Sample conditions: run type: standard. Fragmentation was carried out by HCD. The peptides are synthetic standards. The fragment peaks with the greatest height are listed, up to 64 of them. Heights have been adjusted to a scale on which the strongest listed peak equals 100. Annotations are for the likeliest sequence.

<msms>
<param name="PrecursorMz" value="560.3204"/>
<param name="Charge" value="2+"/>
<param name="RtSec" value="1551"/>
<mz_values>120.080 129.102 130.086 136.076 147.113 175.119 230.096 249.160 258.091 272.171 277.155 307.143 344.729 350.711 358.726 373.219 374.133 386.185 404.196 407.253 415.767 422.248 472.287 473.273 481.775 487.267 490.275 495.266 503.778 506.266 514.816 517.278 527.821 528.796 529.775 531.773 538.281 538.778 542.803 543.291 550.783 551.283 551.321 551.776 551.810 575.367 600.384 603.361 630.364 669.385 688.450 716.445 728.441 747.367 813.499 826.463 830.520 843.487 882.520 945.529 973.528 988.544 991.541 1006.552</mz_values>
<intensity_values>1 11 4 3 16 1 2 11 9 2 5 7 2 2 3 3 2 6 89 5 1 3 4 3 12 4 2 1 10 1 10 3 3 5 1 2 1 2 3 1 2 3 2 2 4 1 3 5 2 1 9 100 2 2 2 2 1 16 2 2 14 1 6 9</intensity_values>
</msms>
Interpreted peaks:
y1 +K 147.113
y2 +C[Carbamidomethyl] 307.143
y3 +P 404.196
y4 +I 517.278
y5 +I 630.364
y7 +GR 843.487
y7++ 422.248
y8 +Y 1006.552
y8++ 503.778
b2 +IY 277.155
b4 +GR 490.275
b5 +I 603.361
b6 +I 716.445
b6++ 358.726
b7 +P 813.499
b7++ 407.253
b8 +C[Carbamidomethyl] 973.528
b8++ 487.267
y1-H2O 129.102
y1-NH3 130.086
y3-H2O 386.185
y7-NH3 826.463
y8-NH3++ 495.266
a2 249.160
a5 575.367
a6 688.450
a8 945.529
prec-H2O++ 551.321
prec-NH3++ 551.810
PC[Carbamidomethyl]-CO internal 230.096
PC[Carbamidomethyl] internal 258.091
imm. Y 136.076
Assignment: IYGRIIPC[Carbamidomethyl]K (firm, 99%)
Modifications: carbamidomethylation on C8 | Formula: C51H86N14O12S | Precursor mass error: -0.7 ppm | Measured neutral mass: 1118.626 Da | Residues the ladder does not order: G3-R4